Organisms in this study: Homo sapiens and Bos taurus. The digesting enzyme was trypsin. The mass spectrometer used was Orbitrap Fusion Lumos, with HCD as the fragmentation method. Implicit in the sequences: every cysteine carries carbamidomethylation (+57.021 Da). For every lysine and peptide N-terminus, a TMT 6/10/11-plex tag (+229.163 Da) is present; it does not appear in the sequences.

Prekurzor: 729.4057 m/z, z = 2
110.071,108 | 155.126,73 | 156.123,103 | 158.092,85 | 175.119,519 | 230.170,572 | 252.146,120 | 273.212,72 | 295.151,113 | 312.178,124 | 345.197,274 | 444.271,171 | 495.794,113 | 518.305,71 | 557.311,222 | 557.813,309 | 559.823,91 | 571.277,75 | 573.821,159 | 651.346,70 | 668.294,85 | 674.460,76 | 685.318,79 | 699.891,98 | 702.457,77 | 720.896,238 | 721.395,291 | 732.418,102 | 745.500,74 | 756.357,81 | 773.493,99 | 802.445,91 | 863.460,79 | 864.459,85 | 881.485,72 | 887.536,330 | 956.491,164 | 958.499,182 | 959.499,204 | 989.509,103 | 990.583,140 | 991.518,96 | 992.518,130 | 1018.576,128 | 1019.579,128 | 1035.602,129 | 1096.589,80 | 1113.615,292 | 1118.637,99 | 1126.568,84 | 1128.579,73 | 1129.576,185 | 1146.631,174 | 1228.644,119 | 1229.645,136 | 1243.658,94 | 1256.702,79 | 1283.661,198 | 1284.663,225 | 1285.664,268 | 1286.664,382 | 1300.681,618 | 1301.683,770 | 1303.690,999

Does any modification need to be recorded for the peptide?
None to report.

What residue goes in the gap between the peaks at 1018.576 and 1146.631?
The spacing comes out at 128.055. That corresponds to glutamine (Q), residue mass 128.059.

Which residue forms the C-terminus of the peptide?
Arginine, R.

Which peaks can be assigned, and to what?
175.119: y1; 312.178: y2; 571.277: y4; 685.318: y5; 756.357: y6; 1113.615: y7; 557.311: y7++; 345.197: b1; 702.457: b2; 773.493: b3; 887.536: b4; 444.271: b4++; 1018.576: b5; 1146.631: b6; 573.821: b6++; 158.092: y1-NH3; 295.151: y2-NH3; 668.294: y5-NH3; 1096.589: y7-NH3; 674.460: a2; 745.500: a3; 990.583: a5; 1118.637: a6; 720.896: parent-NH3++; 110.071: immonium H; 230.170: intact tag; 721.395: parent-NH3++ isotope; 1019.579: b5 isotope

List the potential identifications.
DKANMQHR [confident, 99%]

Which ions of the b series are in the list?
b1, b2, b3, b4, b5 and b6.

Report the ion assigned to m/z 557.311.
The ion y7++ accounts for m/z 557.311: the last 7 residues (KANMQHR), charge 2+.

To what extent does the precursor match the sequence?
The m/z calculates to 729.4060, so the error is -0.4 ppm.